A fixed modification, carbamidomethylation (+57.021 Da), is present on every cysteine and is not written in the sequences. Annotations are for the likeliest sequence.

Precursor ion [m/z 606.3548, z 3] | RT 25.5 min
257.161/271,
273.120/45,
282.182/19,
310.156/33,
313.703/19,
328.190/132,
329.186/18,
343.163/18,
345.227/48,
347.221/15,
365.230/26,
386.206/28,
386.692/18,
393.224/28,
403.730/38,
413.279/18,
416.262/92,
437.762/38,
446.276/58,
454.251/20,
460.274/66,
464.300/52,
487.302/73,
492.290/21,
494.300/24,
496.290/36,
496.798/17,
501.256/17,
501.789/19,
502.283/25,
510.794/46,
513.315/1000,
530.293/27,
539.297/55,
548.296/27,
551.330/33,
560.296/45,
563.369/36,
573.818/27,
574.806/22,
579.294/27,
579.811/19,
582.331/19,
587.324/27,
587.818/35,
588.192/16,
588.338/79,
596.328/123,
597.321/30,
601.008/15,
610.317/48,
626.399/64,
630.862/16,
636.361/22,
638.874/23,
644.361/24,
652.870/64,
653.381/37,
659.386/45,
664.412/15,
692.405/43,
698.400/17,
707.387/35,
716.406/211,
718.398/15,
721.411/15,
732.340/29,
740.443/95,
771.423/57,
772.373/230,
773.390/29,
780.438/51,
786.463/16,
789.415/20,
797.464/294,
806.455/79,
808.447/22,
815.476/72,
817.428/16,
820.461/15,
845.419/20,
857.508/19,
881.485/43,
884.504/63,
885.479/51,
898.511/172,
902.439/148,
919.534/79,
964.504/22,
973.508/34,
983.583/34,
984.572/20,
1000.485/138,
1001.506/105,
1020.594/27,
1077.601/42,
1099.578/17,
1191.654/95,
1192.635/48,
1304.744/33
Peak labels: y3 +LGR 345.227 | y4 +A 416.262 | y5 +P 513.315 | y5^2 257.161 | y6 +L 626.399 | y6^2 313.703 | y7 +N 740.443 | y8 +G 797.464 | y9 +T 898.511 | b3 +VKH 365.230 | b4 +V 464.300 | b5 +V 563.369 | b5^2 282.182 | b6 +E 692.405 | b7 +N 806.455 | b7^2 403.730 | b8 +L 919.534 | b8^2 460.274 | b9 +T 1020.594 | b9^2 510.794 | b10 +G 1077.601 | b10^2 539.297 | b11 +N 1191.654 | b11^2 596.328 | b12 +L 1304.744 | b12^2 652.870 | y5-NH3 496.290 | y8-NH3 780.438 | y9-NH3 881.485 | y14-NH3^2 718.398 | b3-H2O 347.221 | b7-NH3 789.415 | b9-H2O^2 501.789 | b9-NH3^2 502.283 | b10-H2O^2 530.293 | b11-H2O^2 587.324 | b11-NH3^2 587.818 | b12-NH3^2 644.361 | a6 664.412 | int. TGN 273.120 | int. VVE 328.190 | int. VEN 343.163 | int. NLTG 386.206
Shortlist:
#1 VKHVVENLTGNLPALGR - 90%
Mods: none | Mass error: +5.9 ppm | Intensity explained: 60% | Cleavages seen: 12 of 16 | Neutral mass: 1816.043 Da | Order not shown by the fragments: V1-H3, L15-R17

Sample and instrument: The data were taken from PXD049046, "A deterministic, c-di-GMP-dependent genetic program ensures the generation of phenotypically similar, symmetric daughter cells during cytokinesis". organism=Myxococcus xanthus. Proteins were digested with trypsin. Instrument: Orbitrap Exploris 480; fragmentation: HCD.